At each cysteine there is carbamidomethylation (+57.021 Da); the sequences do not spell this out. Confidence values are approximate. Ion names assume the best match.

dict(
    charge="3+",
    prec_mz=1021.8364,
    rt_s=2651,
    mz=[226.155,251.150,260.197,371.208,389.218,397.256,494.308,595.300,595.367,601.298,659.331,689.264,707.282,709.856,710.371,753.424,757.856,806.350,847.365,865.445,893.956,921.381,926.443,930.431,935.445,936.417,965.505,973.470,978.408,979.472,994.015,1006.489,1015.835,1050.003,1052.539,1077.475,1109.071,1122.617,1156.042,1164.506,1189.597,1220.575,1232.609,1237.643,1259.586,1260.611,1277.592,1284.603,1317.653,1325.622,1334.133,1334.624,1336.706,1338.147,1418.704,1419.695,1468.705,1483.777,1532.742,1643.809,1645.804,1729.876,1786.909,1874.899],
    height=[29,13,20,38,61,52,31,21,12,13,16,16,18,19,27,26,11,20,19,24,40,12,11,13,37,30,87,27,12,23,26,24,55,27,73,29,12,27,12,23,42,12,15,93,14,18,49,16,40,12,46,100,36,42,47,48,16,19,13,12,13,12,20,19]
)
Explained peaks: y2 +IK = 260.20, y3 +H = 397.26, y6 +EQV = 753.42, y8 +PD = 965.51, y9 +S = 1052.54, y10 +H = 1189.60, y10^2 = 595.30, y12 +GA = 1317.65, y12^2 = 659.33, y13 +T = 1418.70, y13^2 = 709.86, y16 +PTI = 1729.88, y16^2 = 865.45, y17 +G = 1786.91, y17^2 = 893.96, y19^2 +SI = 994.02, y21^2 +MV = 1109.07, y25^2 = 1338.15, b2 +KP = 226.16, b3 +Y = 389.22, b5 +PD = 601.30, b7 +MD = 847.37, b8 +M = 978.41, b9 +V = 1077.48, b10 +S = 1164.51, b11 +I = 1277.59, b12 +G = 1334.62, b15 +PTI = 1645.80, b18 +TGA = 1874.90, b19^2 +H = 1006.49, b20^2 +S = 1050.00, b22^2 +PD = 1156.04, b24^2 +EQ = 1284.60, b25^2 +V = 1334.13, b3-18 = 371.21, b11-18 = 1259.59, b14-18^2 = 757.86, b25-17^2 = 1325.62, precursor-18^3 = 1015.84, internal HI = 251.15, internal PDMDMV = 689.26, b11-18 M+1 = 1260.61, y13 M+1 = 1419.70
Putative IDs:
1) KPYPDMDMVSIGPTITGAHSPDEQVHIK: confident, 99%
PTMs: none
Chemical formula: C134H211N35O43S2
Precursor mass error: +1.1 ppm
Intensity explained: 72%
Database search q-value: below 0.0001
Protein: Cytosol non-specific dipeptidase (pepD, A0A6L9JLP9)
Species: Photorhabdus laumondii
Observed mass: 3062.487 Da
Order not shown by the fragments: K1-P2, P4-D5, M6-D7, P13-I15, G17-A18, P21-D22, E23-Q24, I27-K28

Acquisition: The sample was taken from Photorhabdus laumondii. Cleavage enzyme: trypsin. The measurements were made on Q Exactive.